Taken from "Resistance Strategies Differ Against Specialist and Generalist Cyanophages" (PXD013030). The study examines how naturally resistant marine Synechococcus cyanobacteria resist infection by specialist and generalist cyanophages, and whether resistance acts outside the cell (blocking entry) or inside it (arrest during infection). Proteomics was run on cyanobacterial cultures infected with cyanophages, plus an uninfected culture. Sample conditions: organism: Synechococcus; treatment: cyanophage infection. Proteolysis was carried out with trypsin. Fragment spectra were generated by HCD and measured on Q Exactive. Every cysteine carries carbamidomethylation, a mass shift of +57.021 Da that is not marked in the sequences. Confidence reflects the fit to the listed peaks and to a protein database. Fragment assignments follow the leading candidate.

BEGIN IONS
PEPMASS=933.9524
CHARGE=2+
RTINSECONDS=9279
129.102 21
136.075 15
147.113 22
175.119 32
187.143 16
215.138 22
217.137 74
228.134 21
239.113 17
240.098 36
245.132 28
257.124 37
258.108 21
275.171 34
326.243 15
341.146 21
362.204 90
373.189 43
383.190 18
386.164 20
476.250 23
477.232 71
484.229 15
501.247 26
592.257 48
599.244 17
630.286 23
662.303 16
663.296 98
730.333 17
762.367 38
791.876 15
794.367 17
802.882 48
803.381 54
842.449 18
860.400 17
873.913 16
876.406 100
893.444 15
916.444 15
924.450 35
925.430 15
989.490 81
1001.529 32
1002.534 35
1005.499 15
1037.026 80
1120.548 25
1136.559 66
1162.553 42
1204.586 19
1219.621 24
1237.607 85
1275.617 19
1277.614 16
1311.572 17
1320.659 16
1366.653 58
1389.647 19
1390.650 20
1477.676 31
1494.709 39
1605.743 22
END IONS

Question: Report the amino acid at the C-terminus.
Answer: Residue: lysine (K).

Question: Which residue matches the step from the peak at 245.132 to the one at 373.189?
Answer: Delta = 128.057; match: glutamine (Q) (residue mass 128.059).

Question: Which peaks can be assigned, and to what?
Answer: 147.11 y1 +K, 275.17 y3 +GA, 362.20 y4 +S, 477.23 y5 +N(+0.98), 592.26 y6 +D, 663.30 y7 +A, 762.37 y8 +V, 876.41 y9 +N, 989.49 y10 +L, 1136.56 y11 +F, 1237.61 y12 +T, 1366.65 y13 +E, 1494.71 y14 +Q, 245.13 b2 +MI, 373.19 b3 +Q, 501.25 b4 +Q, 630.29 b5 +E, 129.10 y1-H2O, 1477.68 y14-NH3, 1605.74 y15-NH3, 802.88 y15-H2O²⁺, 803.38 y15-NH3²⁺, 484.23 b4-NH3, 860.40 b7-H2O, 217.14 a2, 925.43 precursor-NH3²⁺, 228.13 int LN, 240.10 int QE-H2O, 257.12 int QQ, 258.11 int QE, 386.16 int QQE, 476.25 int TFLN

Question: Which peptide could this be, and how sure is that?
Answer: MIQQETFLNVADN(+0.98)SGAK
Match probability: 98%
Alternative assignments: n/a